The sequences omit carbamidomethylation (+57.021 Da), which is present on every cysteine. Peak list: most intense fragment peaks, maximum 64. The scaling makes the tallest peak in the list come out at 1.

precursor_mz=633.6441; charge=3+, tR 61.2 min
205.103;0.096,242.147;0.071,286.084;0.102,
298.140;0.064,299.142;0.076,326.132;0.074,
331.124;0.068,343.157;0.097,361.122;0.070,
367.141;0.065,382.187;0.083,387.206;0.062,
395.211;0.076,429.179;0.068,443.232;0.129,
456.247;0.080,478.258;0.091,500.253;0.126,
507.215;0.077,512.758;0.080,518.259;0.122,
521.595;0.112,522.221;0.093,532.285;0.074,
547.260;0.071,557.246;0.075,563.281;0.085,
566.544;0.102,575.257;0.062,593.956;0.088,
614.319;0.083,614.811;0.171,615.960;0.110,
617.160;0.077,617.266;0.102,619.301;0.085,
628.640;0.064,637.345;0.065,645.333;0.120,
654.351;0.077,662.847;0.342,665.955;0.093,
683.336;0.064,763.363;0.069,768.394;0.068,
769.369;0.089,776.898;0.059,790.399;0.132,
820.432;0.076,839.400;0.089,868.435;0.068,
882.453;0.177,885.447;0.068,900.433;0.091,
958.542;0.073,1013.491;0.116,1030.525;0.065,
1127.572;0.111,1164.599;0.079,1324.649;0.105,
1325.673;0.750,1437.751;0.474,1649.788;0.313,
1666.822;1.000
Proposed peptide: TMNDLPTLMLHNDQQK [secure, 99%]
Modified residues: none | Formula: C79H131N23O27S2 | Theoretical neutral mass: 1897.9026 Da | Mass error: +4.1 ppm | From protein: Uncharacterized protein (Fjoh_4288, A5FBW9) | Organism: Flavobacterium johnsoniae
Marked peaks: 205.103 = a2, 361.122 = int(MND), 367.141 = int(HND), 443.232 = int(PTLM), 500.253 = y4-H2O, 518.259 = y4, 547.260 = a5, 557.246 = b5-H2O, 575.257 = b5, 614.319 = y10^2, 662.847 = y11^2, 768.394 = y13-NH3^2, 769.369 = y6, 776.898 = y13^2, 868.435 = b8-H2O, 882.453 = y7, 1013.491 = y8, 1324.649 = y11, 1437.751 = y12, 1649.788 = y14-NH3, 1666.822 = y14

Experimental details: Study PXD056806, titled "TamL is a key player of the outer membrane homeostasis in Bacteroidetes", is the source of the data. Sample from Flavobacterium johnsoniae. Conditions of this sample: medium: CYE medium. The protein sample was treated with trypsin for digestion. Acquired on timsTOF Pro.